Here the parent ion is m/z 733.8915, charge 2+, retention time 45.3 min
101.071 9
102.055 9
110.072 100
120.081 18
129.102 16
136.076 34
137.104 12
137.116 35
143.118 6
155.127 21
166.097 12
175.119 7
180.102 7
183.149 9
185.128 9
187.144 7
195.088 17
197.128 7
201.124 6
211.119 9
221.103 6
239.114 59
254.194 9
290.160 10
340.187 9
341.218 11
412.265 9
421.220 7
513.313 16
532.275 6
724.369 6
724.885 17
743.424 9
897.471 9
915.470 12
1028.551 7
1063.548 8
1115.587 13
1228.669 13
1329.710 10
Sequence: HTLSIGDMVTGTVK[+8.0142] - 99%
Modifications: a heavy SILAC label on K14; Elemental formula: C56[13C]6H107N15[15N]2O21S; Mass error: -0.4 ppm; Intensity explained: 61%; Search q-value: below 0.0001; Source protein: Protein RRP5 homolog (PDCD11, Q14690); Observed mass: 1465.768 Da; Order not fixed by the main ion series: G6-D7, M8-V9, G11-T12
Ion assignments: 155.127 is y(1), 254.194 is y(2), 412.265 is y(4), 513.313 is y(5), 743.424 is y(7), 915.470 is y(9), 1028.551 is y(10), 1115.587 is y(11), 1228.669 is y(12), 1329.710 is y(13), 239.114 is b(2), 724.369 is b(7), 137.116 is y(1)-H2O, 221.103 is b(2)-H2O, 421.220 is b(4)-H2O, 211.119 is a(2), 724.885 is p-H2O 2+, 201.124 is LS internal, 110.072 is Imm-H

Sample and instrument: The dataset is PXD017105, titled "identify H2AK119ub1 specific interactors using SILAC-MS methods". Sample source (organism): Homo sapiens. The sample: strain: HEK293T; material: nuclear extract pull-down; extract: mononucleosome pull-down, in-gel digest; bait: H2AK119ub1 mononucleosome and unmodified H2A mononucleosome mixed. Enzyme: trypsin. MS/MS on Q Exactive, fragmentation by HCD.